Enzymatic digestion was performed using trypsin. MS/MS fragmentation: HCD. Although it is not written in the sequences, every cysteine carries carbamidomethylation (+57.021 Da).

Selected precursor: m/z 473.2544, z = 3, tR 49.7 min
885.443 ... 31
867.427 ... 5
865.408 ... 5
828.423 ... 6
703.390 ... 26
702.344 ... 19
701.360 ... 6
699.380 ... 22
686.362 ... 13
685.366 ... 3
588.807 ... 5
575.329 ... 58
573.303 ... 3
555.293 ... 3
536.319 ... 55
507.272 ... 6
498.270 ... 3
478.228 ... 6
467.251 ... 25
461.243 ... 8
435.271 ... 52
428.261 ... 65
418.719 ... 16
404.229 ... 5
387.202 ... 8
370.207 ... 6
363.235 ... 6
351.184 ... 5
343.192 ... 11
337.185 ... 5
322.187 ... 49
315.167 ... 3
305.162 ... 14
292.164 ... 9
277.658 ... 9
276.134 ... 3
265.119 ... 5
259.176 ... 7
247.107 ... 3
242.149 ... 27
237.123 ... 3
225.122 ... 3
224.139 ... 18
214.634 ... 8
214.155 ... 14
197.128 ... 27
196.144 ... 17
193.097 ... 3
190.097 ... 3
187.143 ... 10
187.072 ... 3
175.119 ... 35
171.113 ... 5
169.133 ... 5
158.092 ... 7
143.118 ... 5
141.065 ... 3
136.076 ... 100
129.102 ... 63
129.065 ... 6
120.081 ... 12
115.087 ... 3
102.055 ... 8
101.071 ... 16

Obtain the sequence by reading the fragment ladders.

Since the precursor at m/z 473.2544 has charge 3+, its neutral mass is 1416.741 Da.

y series, C-terminal residue first, counted from water plus a proton (19.018):
y1 175.119: +156.101 = R
y2 322.187: +147.068 = F
y3 435.271: +113.084 = L/I
y4 536.319: +101.048 = T
y5 699.380: +163.061 = Y
y6 828.423: +129.043 = E
y7 885.443: +57.020 = G
MH+ minus the last y ion: 532.31 = an open gap

The steps fix <532.31>GEYTLFR, where a mass stands for residues that they leave open. L is written for L/I.

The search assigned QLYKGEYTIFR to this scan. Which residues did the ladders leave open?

532.31 Da is QLYK, whose residues add up to 532.301.
Total: 1416.740 Da calculated, 1416.741 Da from the precursor.

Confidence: high, 99%
Annotation: 101.071 a(1), 102.055 imm. E, 120.081 imm. F, 136.076 imm. Y, 158.092 y(1)-NH3, 175.119 y(1), 187.072 internal-GE, 214.155 a(2), 224.139 b(2)-H2O, 225.122 b(2)-NH3, 237.123 internal-YT-CO, 242.149 b(2), 247.107 internal-YT-H2O, 265.119 internal-YT, 292.164 internal-YK, 305.162 y(2)-NH3, 315.167 internal-KGE, 322.187 y(2), 351.184 b(6)-H2O++, 387.202 b(3)-H2O, 435.271 y(3), 467.251 parent-H2O+++, 478.228 internal-YKGE, 498.270 y(8)-H2O++, 507.272 y(8)++, 536.319 y(4), 573.303 b(5)-NH3, 588.807 y(9)++, 699.380 y(5), 701.360 b(6)-H2O, 702.344 b(6)-NH3, 828.423 y(6), 865.408 b(7)-NH3, 867.427 y(7)-H2O, 885.443 y(7)